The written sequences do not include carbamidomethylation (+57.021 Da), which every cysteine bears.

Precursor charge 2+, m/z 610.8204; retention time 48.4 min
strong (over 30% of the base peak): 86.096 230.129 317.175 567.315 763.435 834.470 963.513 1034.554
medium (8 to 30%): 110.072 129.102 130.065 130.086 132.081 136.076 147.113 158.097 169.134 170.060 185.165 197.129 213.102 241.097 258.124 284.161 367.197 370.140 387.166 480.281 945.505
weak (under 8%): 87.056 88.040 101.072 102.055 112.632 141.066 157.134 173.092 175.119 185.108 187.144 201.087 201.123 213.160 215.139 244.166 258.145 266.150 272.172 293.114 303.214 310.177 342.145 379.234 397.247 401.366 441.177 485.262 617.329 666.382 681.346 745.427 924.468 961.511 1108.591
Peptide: WAEAPVSLGYK
Conf.: very high, 99%
Modified residues: none | Molecular formula: C58H85N13O16 | Theoretical neutral mass: 1219.6237 Da | Precursor error: +2.1 ppm | Protein match: Ac45-VOA1_TM domain-containing protein (A0A5K4F373) | Position in protein: 141-151 | Species: Schistosoma mansoni | Observed mass: 1219.626 Da | Residues whose order the peaks leave open: none
What each peak is: 763.435 [y7] | 963.513 [y9] | 1034.554 [y10] | 86.096 [imm L/I] | 230.129 [a2] | 567.315 [y5] | 834.470 [y8] | 258.124 [b2] | 129.102 [y1-H2O] | 367.197 [y3] | 147.113 [y1] | 480.281 [y4] | 387.166 [b3] | 945.505 [y9-H2O] | 136.076 [imm Y] | 130.086 [y1-NH3] | 169.134 [internal PV-CO] | 197.129 [internal PV] | 284.161 [y5^2] | 617.329 [internal PVSLGY] | 102.055 [imm E] | 310.177 [y2] | 666.382 [y6] | 258.145 [internal SLG] | 201.123 [internal SL] | 173.092 [internal AE-CO] | 397.247 [internal PVSL] | 201.087 [internal AE] | 745.427 [y7-H2O]

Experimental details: The analysed material came from Schistosoma mansoni. Sample details: material: esophageal fragment; time: adult, 45 days after mouse infection. Digestion of the proteins employed trypsin.